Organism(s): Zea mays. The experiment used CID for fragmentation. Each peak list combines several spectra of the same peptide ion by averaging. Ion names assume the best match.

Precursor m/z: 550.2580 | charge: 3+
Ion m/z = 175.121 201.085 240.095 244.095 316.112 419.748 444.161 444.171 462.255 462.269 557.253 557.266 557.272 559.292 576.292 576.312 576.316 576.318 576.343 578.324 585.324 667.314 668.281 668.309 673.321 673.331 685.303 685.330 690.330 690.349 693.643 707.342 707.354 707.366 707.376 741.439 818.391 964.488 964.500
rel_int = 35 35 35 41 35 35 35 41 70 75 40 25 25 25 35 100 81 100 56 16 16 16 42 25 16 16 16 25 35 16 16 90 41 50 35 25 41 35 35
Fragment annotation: 175.12: y1+, 462.27: y4+, 576.31: y5+, 707.35: y6+, 964.49: y8+, 667.31: y11++, 201.09: b2+, 316.11: b3+, 444.17: b4+, 557.25: b5+, 685.30: b6+, 559.29: y5-NH3+, 690.33: y6-NH3+, 818.39: y7-NH3+, 668.28: b6-NH3+, 244.10: int DQ
Peptide call: AEDQLQEQMNSSIR - 99%
Formula: C65H109N21O27S; Matched intensity: 43%; Backbone bonds with an ion: 9 of 13